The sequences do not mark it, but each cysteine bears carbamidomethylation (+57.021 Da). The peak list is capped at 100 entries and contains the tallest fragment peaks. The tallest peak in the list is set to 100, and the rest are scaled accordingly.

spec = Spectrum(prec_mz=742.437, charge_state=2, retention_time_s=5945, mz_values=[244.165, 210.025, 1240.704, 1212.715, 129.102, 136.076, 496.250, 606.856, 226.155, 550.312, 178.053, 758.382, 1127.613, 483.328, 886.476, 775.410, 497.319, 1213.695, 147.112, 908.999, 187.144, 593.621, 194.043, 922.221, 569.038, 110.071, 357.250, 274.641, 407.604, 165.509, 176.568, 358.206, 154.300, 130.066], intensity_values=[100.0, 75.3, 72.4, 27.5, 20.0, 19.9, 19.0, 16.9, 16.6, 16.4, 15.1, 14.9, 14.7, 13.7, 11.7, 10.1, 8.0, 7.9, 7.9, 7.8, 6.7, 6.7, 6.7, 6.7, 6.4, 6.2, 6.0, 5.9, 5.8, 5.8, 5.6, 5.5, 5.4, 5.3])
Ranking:
  (pyro)-QRLDYVKAGLLPK [99%]
Modified residues: cyclisation to pyroglutamate on the N-terminus | Theoretical neutral mass: 1482.8558 Da | Explained intensity: 57% | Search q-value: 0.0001
Labelled peaks: 129.102 = y1-H2O, 136.076 = imm Y, 147.112 = y1, 226.155 = y2-H2O, 244.165 = y2, 357.250 = y3, 496.250 = b4, 758.382 = b6, 886.476 = b7, 1127.613 = b10, 1212.715 = a11, 1240.704 = b11

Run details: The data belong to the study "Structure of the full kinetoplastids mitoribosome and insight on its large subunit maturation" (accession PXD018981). Species listed for the study: Leishmania tarentolae and Trypanosoma cruzi cruzi. For digestion, trypsin was used. The peptides were measured on Q Exactive.